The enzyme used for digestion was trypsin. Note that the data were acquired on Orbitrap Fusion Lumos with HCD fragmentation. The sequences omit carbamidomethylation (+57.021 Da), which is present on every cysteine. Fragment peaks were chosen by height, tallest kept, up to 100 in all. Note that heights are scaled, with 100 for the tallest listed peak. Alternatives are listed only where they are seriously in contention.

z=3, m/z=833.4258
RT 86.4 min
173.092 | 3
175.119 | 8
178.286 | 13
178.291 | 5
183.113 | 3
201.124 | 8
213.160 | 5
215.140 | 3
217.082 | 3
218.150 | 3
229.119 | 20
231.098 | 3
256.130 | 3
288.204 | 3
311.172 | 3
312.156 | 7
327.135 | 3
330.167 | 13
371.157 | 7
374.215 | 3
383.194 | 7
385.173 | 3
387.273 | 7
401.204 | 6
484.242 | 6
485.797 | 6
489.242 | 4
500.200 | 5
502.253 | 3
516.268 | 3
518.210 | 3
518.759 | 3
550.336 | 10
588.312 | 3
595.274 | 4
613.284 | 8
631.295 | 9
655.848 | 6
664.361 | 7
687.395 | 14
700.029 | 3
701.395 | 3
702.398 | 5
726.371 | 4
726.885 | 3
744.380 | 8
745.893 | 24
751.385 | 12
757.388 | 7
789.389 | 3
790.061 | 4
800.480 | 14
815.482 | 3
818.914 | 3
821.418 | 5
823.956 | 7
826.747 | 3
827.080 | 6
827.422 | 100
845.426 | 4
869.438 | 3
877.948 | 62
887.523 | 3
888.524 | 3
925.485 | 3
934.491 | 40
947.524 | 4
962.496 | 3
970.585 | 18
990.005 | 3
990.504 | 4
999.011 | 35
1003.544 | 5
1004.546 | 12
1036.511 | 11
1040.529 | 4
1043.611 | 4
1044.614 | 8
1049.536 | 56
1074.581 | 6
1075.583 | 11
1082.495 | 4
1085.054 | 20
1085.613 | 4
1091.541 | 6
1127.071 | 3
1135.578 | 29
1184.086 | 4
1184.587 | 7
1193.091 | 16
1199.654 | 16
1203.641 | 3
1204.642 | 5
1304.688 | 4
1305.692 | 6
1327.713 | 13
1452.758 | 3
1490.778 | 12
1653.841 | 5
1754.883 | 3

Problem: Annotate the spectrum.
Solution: 175.12 is y(1) | 288.20 is y(2) | 387.27 is y(3) | 550.34 is y(4) | 687.40 is y(5) | 800.48 is y(6) | 970.59 is y(8) | 485.80 is y(8)^2 | 1085.61 is y(9) | 1199.65 is y(10) | 1327.71 is y(11) | 664.36 is y(11)^2 | 1490.78 is y(12) | 745.89 is y(12)^2 | 1653.84 is y(13) | 827.42 is y(13)^2 | 1754.88 is y(14) | 877.95 is y(14)^2 | 934.49 is y(15)^2 | 999.01 is y(16)^2 | 1049.54 is y(17)^2 | 1085.05 is y(18)^2 | 1135.58 is y(19)^2 | 757.39 is y(19)^3 | 1193.09 is y(20)^2 | 229.12 is b(2) | 330.17 is b(3) | 401.20 is b(4) | 502.25 is b(5) | 631.30 is b(6) | 744.38 is b(7) | 845.43 is b(8) | 655.85 is y(11)-17^2 | 818.91 is y(13)-17^2 | 869.44 is y(14)-17^2 | 925.49 is y(15)-18^2 | 990.01 is y(16)-18^2 | 990.50 is y(16)-17^2 | 1040.53 is y(17)-18^2 | 1127.07 is y(19)-17^2 | 1184.09 is y(20)-18^2 | 1184.59 is y(20)-17^2 | 312.16 is b(3)-18 | 383.19 is b(4)-18 | 484.24 is b(5)-18 | 613.28 is b(6)-18 | 726.37 is b(7)-18 | 201.12 is a(2) | 173.09 is int(TA) | 213.16 is int(VI) | 215.14 is int(LT) | 217.08 is int(DT) | 231.10 is int(TE) | 327.14 is int(YY)

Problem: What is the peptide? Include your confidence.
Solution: IDTATELTYYQNDGILHYVIR [99%]